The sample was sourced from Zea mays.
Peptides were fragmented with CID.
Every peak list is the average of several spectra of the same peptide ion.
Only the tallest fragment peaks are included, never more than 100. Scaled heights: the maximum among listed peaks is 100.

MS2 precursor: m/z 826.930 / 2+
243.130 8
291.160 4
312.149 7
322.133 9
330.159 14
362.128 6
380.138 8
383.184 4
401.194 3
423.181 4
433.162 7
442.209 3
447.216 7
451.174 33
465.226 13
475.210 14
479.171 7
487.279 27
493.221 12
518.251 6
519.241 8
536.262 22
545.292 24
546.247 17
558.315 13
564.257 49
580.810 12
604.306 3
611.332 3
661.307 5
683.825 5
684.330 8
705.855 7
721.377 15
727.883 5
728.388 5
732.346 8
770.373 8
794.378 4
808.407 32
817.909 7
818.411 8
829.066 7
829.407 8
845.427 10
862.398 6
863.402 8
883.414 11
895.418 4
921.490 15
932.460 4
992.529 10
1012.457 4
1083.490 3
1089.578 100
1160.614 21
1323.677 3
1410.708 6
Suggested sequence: IESYAPALSYAPVGSK (prob. 0.99)
Modifications: none
Calculated mass: 1651.8457 Da
Backbone bonds with an ion: 12 of 15
Stretches of unproven order: P12-V13, G14-K16
Peak annotations: 243.130 [b2], 291.160 [y3], 312.149 [b3-H2O], 322.133 [internal SYA], 330.159 [b3], 362.128 [internal ESY-H2O], 380.138 [internal ESY], 451.174 [internal ESYA], 465.226 [a4], 475.210 [b4-H2O], 487.279 [y5], 493.221 [b4], 536.262 [a5], 545.292 [y11++], 546.247 [b5-H2O], 558.315 [y6], 564.257 [b5], 580.810 [y12++], 661.307 [b6], 705.855 [y14++], 721.377 [y7], 732.346 [b7], 770.373 [y15++], 808.407 [y8], 817.909 [precursor-H2O++], 818.411 [precursor-NH3++], 845.427 [b8], 921.490 [y9], 932.460 [b9], 992.529 [y10], 1089.578 [y11], 1160.614 [y12], 1323.677 [y13], 1410.708 [y14]